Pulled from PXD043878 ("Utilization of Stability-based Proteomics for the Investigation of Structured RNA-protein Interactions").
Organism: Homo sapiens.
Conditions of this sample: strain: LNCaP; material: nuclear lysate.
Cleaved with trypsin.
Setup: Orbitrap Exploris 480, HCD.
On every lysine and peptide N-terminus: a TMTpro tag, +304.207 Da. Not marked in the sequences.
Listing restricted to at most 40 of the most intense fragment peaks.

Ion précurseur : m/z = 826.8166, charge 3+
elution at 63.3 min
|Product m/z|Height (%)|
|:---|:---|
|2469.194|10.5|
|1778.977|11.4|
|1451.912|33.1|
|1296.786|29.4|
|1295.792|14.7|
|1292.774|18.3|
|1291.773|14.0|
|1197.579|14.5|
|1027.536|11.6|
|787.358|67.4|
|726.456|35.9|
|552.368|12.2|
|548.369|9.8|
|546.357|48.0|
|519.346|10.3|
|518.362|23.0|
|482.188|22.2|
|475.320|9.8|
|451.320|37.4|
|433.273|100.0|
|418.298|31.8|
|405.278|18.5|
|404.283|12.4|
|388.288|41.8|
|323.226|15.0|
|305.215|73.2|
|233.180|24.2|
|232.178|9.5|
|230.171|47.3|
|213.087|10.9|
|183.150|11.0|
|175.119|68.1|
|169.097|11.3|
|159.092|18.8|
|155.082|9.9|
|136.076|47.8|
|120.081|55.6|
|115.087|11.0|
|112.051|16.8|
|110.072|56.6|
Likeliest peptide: QLPPN[+0.9840]GDPNFKLFIIR
Conf.: tentative, 60%
Other candidates: none found
Observed mass: 2477.428 Da
Interpreted peaks: immonium F (120.081); y1 (175.119); whole tag (305.215); a1 (405.278); b1 (433.273); internal-PPN[+0.9840]GD (482.188); a2 (518.362); b2 (546.357); y9^2 (726.456); b7 (1027.536); y9 (1451.912)